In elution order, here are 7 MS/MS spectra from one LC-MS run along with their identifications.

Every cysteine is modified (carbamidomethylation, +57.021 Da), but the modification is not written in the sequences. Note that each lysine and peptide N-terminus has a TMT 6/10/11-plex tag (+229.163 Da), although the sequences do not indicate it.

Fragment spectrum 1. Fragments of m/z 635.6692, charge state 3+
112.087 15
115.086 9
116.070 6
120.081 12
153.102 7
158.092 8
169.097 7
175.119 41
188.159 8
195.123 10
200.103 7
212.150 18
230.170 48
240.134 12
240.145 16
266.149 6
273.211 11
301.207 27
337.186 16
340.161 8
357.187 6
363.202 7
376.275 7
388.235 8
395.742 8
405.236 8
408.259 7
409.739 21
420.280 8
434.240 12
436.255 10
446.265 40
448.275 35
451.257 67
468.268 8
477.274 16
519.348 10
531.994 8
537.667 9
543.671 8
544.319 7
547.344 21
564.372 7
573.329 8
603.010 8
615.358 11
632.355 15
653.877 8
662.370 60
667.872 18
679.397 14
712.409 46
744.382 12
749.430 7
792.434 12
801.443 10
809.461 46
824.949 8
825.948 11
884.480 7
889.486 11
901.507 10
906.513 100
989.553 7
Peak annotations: y1 +R = 175.119, y5 = 544.319, y6 +A = 615.358, y7 +P = 712.409, y8 +P = 809.461, y8++ = 405.236, y9 +P = 906.513, b1 +A = 301.207, b2 +F = 448.275, b3 +V = 547.344, b4 +D = 662.370, b5++ +R = 409.739, y1-NH3 = 158.092, y3-NH3 = 357.187, y8-NH3 = 792.434, y9-NH3 = 889.486, y10-H3PO4 = 989.553, y11-H3PO4++ = 573.329, b5-NH3 = 801.443, b6-H3PO4 = 901.507, b6-H3PO4++ = 451.257, b10-H3PO4++ = 632.355, b11-H3PO4++ = 667.872, a1 = 273.211, a2 = 420.280, a3 = 519.348, p-H3PO4+++ = 603.010, PA internal = 169.097, AQ internal = 200.103, PAA internal = 240.134, PPA internal = 266.149, PPAA internal = 337.186, PPPA internal = 363.202, PPPAA internal = 434.240, PPAAV internal = 436.255, imm R-NH3 = 112.087, imm F = 120.081, intact tag = 230.170
Sequences that fit:
1) AFVDRT(ph)PPPAAVAQR, near certain
Chemical formula: C79[13C]4H135N23[15N]O25P
Cleavages seen: 11 of 14
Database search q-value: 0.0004
Protein's organism: Homo sapiens
Order taken from the database: A11-Q14

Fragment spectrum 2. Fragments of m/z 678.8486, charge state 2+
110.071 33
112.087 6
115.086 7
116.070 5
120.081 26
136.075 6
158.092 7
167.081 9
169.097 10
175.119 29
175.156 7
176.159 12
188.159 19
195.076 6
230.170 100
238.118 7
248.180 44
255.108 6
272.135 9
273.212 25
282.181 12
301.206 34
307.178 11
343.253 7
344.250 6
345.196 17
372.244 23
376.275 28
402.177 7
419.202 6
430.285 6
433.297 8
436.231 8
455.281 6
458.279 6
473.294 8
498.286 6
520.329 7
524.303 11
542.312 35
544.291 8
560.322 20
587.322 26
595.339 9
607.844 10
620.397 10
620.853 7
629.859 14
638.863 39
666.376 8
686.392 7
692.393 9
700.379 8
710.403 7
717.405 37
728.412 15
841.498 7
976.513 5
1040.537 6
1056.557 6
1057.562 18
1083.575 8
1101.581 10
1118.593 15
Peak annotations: y1 +R = 175.119, y3 +FN = 436.231, y6 +PAL = 717.405, b1 +A = 301.206, b2 +A = 372.244, b3 +T = 473.294, y1-NH3 = 158.092, y2-NH3 = 272.135, y3-NH3 = 419.202, y6-NH3 = 700.379, b3-H2O = 455.281, b4-H3PO4 = 542.312, b6-H3PO4 = 710.403, a1 = 273.212, a2 = 344.250, p-H3PO4++ = 629.859, PAL internal = 282.181, imm R-NH3 = 112.087, imm F = 120.081, intact tag = 230.170
Sequences that fit:
1) AATS(ph)PALFNR, very likely
Chemical formula: C54[13C]4H95N15[15N]O19P
Cleavages seen: 6 of 9
Protein's organism: Homo sapiens
Order taken from the database: P5-L7, F8-N9

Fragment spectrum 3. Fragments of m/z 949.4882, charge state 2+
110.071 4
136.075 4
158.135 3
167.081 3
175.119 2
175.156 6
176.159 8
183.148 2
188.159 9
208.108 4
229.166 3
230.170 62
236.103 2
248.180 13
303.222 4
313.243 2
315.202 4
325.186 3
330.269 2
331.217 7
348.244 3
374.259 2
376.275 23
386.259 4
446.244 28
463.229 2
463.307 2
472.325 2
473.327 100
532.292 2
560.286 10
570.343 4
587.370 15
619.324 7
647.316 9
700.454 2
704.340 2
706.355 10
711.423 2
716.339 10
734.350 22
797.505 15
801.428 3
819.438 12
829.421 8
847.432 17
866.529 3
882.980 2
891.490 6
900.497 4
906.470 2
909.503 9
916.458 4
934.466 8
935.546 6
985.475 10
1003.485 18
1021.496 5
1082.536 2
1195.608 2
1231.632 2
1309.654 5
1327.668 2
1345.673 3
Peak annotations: y1 +K = 376.275, y2 +P = 473.327, y3 +N = 587.370, y4 +L = 700.454, y5 +P = 797.505, b1 +T = 331.217, b2 +D = 446.244, b3 +N = 560.286, b4 +S = 647.316, b5 +S = 734.350, b6 +L = 847.432, b7 +S = 934.466, y3-NH3 = 570.343, y6-H3PO4 = 866.529, b5-H2O = 716.339, b6-H2O = 829.421, b7-H2O = 916.458, b8-H3PO4 = 1003.485, b11-H3PO4 = 1327.668, a1 = 303.222, a3 = 532.292, a4 = 619.324, a5 = 706.355, a6 = 819.438, a7 = 906.470, p-H3PO4++ = 900.497, PLN internal = 325.186, intact tag = 230.170
Sequences that fit:
1) TDNSSLSS(ph)PLNPK, near certain
Chemical formula: C72[13C]8H135N18[15N]2O30P
Cleavages seen: 12 of 12
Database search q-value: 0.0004
Protein's organism: Homo sapiens
Order taken from the database: none

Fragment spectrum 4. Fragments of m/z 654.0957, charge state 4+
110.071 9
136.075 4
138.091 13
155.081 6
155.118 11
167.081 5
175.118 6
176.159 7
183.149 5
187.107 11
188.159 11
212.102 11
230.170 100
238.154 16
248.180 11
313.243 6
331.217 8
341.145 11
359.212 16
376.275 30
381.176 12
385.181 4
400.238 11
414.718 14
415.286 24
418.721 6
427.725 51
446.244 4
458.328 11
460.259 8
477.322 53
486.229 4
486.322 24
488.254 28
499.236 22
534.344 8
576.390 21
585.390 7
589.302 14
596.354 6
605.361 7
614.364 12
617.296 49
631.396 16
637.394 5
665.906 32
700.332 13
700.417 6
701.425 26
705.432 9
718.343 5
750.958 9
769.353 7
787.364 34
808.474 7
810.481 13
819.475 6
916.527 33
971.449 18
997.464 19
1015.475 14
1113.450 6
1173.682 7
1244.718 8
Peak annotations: y1 +K = 376.275, y2 +T = 477.322, y3 +V = 576.390, y4 +E = 705.432, y5 +N = 819.475, y6 +P = 916.527, y7++ +K = 637.394, y8++ +G = 665.906, y9++ +A = 701.425, y10++ +V = 750.958, y11++ +D = 808.474, b1 +E = 359.212, b2 +E = 488.254, b3 +E = 617.296, b4 +T = 718.343, b7 +S(ph)ID = 1113.450, b4-H2O = 700.332, b5-H3PO4 = 787.364, b7-H3PO4 = 1015.475, a1 = 331.217, a2 = 460.259, a3 = 589.302, PN internal = 212.102, PNE internal = 341.145, GK internal = 415.286, AGK internal = 486.322, VAGK internal = 585.390, intact tag = 230.170
Sequences that fit:
1) EEETS(ph)IDVAGKPNEVTK, very likely
Chemical formula: C101[13C]12H189N23[15N]3O41P
Cleavages seen: 15 of 16
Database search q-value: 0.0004
Protein's organism: Homo sapiens
Order taken from the database: S5-I6

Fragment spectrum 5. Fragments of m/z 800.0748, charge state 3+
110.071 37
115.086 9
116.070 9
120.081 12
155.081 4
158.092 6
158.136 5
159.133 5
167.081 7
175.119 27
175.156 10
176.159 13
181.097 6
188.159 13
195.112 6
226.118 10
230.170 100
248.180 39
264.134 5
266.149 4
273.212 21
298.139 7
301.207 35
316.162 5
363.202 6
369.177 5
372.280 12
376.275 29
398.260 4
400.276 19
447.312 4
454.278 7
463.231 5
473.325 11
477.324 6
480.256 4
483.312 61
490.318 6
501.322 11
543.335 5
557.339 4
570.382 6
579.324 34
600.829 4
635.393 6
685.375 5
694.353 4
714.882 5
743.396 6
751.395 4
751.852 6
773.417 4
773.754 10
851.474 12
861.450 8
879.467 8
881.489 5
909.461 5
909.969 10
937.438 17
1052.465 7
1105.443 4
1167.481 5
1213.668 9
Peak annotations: y1 +R = 175.119, y4 +FSA = 480.256, y5 +V = 579.324, y6 +D = 694.353, y8 +NE = 937.438, y9 +D = 1052.465, y10 +D = 1167.481, y14++ = 909.461, b1 +A = 301.207, b2 +V = 400.276, y1-NH3 = 158.092, y3-NH3 = 316.162, y4-NH3 = 463.231, b3-H3PO4 = 483.312, b12-H3PO4++ = 861.450, a1 = 273.212, a2 = 372.280, PPVKDD internal = 881.489, imm F = 120.081, intact tag = 230.170, y14++ iso1 = 909.969
Sequences that fit:
1) AVT(ph)PPVKDDNEDVFSAR, near certain
Chemical formula: C96[13C]8H167N24[15N]2O36P
Cleavages seen: 10 of 16
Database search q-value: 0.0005
Protein's organism: Homo sapiens
Order taken from the database: P4-K7, N10-E11, F14-A16

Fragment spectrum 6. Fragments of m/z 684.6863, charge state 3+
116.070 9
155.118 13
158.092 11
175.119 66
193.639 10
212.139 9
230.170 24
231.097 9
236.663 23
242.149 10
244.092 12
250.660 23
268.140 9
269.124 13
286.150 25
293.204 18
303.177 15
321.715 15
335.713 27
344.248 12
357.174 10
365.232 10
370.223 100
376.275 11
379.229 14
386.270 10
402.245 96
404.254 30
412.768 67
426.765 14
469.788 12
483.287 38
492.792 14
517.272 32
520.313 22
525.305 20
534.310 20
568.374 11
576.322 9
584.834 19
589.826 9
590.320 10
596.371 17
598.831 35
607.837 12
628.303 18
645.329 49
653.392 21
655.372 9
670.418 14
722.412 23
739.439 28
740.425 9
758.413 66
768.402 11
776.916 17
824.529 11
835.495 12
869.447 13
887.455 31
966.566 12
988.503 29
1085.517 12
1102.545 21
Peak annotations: y1 +R = 175.119, y2 +Q = 303.177, y3 +V = 402.245, y4 +D = 517.272, y5 +Q = 645.329, y6 +L = 758.413, y7 +E = 887.455, y8 +T = 988.503, y9 +N = 1102.545, b1 +R = 386.270, b1++ = 193.639, b2++ +N = 250.660, b4 +LG = 670.418, b4++ = 335.713, y1-NH3 = 158.092, y2-NH3 = 286.150, y5-NH3 = 628.303, y7-H2O = 869.447, y9-NH3 = 1085.517, b2-NH3 = 483.287, b2-NH3++ = 242.149, b3-NH3 = 596.371, b4-NH3 = 653.392, b5-H3PO4 = 739.439, b5-H3PO4++ = 370.223, b6-H3PO4++ = 426.765, b7-H3PO4 = 966.566, b8-H3PO4++ = 534.310, b9-H3PO4++ = 598.831, b10-H3PO4++ = 655.372, b12-H3PO4++ = 776.916, TE internal = 231.097, QD internal = 244.092, LQD internal = 357.174, intact tag = 230.170
Sequences that fit:
1) RNLGS(ph)INTELQDVQR, near certain
Chemical formula: C79[13C]4H144N26[15N]O31P
Cleavages seen: 12 of 14
Protein's organism: Homo sapiens
Order taken from the database: L3-G4, S5-I6

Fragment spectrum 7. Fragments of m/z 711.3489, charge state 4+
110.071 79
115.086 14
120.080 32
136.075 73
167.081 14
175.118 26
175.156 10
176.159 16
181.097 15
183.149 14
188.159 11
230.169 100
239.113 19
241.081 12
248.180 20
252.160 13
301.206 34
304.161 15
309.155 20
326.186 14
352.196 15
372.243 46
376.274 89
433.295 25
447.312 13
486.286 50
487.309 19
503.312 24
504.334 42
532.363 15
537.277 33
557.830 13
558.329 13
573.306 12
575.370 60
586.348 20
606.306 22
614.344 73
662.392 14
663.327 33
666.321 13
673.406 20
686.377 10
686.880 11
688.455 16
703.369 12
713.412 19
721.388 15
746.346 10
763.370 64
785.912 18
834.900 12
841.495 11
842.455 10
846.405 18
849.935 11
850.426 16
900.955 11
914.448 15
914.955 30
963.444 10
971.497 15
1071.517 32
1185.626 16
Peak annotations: y1 +R = 175.118, y4 +TNF = 537.277, y5 +E = 666.321, y6 +P = 763.370, b1 +A = 301.206, b2 +A = 372.243, b3 +N = 486.286, b4 +Q = 614.344, b5 +V = 713.412, b6 +E = 842.455, b7 +E = 971.497, b9 +TL = 1185.626, y6-NH3 = 746.346, y7-H3PO4 = 846.405, y9-H3PO4 = 1071.517, b11-H2O++ = 703.369, a4 = 586.348, TLH internal = 352.196, imm H = 110.071, imm F = 120.080, intact tag = 230.169
Sequences that fit:
1) AANQVEETLHTHLPQT(ph)PETNFR, near certain
Chemical formula: C117[13C]4H190N34[15N]O42P
Cleavages seen: 12 of 21
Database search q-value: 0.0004
Protein's organism: Homo sapiens
Order taken from the database: T8-L9, H10-T16, T19-F21

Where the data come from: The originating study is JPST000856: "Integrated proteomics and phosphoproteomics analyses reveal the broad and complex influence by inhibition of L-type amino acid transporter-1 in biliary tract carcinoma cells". The sample derives from Homo sapiens. Sample conditions: strain: KKU-213; material: biliary tract cancer cells; extract: IMAC phosphopeptide enrichment. Enzymatic digestion was performed using trypsin. Instrument used: Q Exactive.